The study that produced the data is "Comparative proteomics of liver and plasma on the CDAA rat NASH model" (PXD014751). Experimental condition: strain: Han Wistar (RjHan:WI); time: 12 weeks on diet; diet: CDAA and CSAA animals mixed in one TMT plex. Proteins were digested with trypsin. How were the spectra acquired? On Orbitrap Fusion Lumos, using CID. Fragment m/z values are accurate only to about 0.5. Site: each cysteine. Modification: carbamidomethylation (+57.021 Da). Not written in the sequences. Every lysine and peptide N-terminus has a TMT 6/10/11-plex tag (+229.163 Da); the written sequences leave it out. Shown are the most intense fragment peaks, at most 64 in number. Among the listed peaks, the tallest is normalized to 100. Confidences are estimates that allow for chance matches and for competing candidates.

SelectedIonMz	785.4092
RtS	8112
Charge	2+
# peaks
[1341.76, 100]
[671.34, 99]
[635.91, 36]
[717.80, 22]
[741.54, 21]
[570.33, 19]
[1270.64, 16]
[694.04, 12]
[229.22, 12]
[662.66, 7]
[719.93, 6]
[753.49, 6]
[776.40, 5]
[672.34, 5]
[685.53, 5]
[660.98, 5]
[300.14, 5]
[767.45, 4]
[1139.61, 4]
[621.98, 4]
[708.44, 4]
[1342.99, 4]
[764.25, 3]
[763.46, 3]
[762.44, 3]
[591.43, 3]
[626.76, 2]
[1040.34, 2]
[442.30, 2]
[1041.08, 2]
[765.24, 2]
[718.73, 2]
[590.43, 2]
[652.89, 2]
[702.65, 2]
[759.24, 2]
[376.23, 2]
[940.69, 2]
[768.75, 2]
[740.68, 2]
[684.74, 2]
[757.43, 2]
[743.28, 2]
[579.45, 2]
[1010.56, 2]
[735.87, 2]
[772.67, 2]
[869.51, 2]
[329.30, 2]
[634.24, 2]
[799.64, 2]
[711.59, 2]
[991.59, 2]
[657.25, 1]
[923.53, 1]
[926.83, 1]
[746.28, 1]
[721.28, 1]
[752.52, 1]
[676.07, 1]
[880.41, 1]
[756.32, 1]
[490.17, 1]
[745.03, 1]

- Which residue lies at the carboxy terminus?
  Leucine or isoleucine, symbol L/I.

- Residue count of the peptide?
  Residue count: 12.

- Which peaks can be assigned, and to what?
  229.22 -> y(2)+, 300.14 -> y(3)+, 708.44 -> b(4)+, 1010.56 -> b(7)+, 1139.61 -> b(8)+, 570.33 -> b(8)++, 1270.64 -> b(9)+, 635.91 -> b(9)++, 1341.76 -> b(10)+, 671.34 -> b(10)++, 719.93 -> b(11)++, 767.45 -> a(5)+, 776.40 -> parent-H2O++

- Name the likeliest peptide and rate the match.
  HLVESTNEMAPL
Probability: 99%